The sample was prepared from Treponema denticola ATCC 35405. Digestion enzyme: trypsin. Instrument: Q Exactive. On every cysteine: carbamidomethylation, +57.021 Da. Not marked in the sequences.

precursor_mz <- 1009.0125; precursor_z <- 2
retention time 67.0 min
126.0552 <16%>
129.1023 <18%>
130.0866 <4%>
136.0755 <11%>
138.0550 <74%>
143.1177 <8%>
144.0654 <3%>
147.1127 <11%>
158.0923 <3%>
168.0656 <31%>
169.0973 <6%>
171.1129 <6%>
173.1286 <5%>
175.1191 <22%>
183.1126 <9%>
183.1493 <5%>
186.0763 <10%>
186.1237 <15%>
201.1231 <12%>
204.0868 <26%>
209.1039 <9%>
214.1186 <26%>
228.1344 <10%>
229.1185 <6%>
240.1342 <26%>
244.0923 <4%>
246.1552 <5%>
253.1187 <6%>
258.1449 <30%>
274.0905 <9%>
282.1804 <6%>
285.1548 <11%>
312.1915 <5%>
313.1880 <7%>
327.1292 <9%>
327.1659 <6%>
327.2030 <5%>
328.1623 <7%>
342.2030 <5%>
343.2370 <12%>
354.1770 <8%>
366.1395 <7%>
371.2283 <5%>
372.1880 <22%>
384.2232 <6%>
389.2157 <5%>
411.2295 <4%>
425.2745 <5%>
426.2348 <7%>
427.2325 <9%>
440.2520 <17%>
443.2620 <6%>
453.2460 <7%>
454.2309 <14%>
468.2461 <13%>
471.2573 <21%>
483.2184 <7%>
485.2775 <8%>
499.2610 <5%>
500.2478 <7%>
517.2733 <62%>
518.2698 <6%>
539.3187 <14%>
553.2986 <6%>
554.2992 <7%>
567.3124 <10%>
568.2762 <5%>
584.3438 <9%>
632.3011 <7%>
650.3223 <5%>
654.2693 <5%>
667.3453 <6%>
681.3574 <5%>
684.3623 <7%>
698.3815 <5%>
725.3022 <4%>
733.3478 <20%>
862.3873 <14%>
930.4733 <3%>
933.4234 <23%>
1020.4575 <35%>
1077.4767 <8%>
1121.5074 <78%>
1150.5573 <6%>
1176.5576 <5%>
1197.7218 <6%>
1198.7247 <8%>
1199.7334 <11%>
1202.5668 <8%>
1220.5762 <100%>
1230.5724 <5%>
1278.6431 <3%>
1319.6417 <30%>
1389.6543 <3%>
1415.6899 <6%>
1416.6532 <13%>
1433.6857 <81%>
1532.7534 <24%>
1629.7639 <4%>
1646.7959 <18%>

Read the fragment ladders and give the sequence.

Since the precursor at m/z 1009.0125 has charge 2+, its neutral mass is 2016.010 Da.

Take water plus a proton (19.018) as the start and read the y series from the C-terminus:
y1 175.1191: +156.1013 = R
y2 246.1552: +71.0361 = A
y3 389.2157: +143.0605 = E(+14.02)
y4 517.2733: +128.0576 = Q
y5 632.3011: +115.0278 = D
y6 733.3478: +101.0467 = T
y7 862.3873: +129.0395 = E
y8 933.4234: +71.0361 = A
y9 1020.4575: +87.0341 = S
y10 1121.5074: +101.0499 = T
y11 1220.5762: +99.0688 = V
y12 1319.6417: +99.0655 = V
y13 1433.6857: +114.0440 = N
y14 1532.7534: +99.0677 = V
y15 1646.7959: +114.0425 = N
From the end of the y ladder to the whole peptide (MH+): 370.22 = a gap of unknown composition

b series, read from the N-terminus, starting from a proton (1.007):
b2 201.1231: +200.1158 = a gap that could be L/I + S, or T + V
b3 258.1449: +57.0218 = G
b4 371.2283: +113.0834 = L/I
b6 584.3438: +213.1155 = a gap that could be G + R, or N + V
b7 698.3815: +114.0377 = N

Together the steps give <gap 200.1158>GLNVNVVTSAETDQE[Methyl]AR, with each open stretch written as its mass. Leu and Ile weigh the same, so both are written L.

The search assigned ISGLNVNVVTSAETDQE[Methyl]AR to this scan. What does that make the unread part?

IS weighs 200.116, for the gap of 200.1158.
Peptide mass: 2016.012 Da (calculated).

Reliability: 0.90
Assigned peaks: 143.1177 (internal GL-CO), 158.0923 (y1-NH3), 171.1129 (internal GL), 173.1286 (a2), 175.1191 (y1), 183.1126 (b2-H2O), 186.1237 (internal NV-CO), 201.1231 (b2), 214.1186 (internal NV), 228.1344 (internal LN), 240.1342 (b3-H2O), 244.0923 (internal DQ), 246.1552 (y2), 258.1449 (b3), 285.1548 (internal GLN), 313.1880 (internal VNV), 327.2030 (internal LNV), 328.1623 (internal NVN), 371.2283 (b4), 372.1880 (y3-NH3), 384.2232 (internal GLNV), 389.2157 (y3), 427.2325 (internal NVNV), 468.2461 (b5-NH3), 499.2610 (y4-H2O), 500.2478 (y4-NH3), 517.2733 (y4), 567.3124 (b6-NH3), 584.3438 (b6), 632.3011 (y5), 681.3574 (b7-NH3), 698.3815 (b7), 733.3478 (y6), 862.3873 (y7), 933.4234 (y8), 1020.4575 (y9), 1121.5074 (y10), 1202.5668 (y11-H2O), 1220.5762 (y11), 1319.6417 (y12), 1416.6532 (y13-NH3), 1433.6857 (y13), 1532.7534 (y14), 1629.7639 (y15-NH3), 1646.7959 (y15)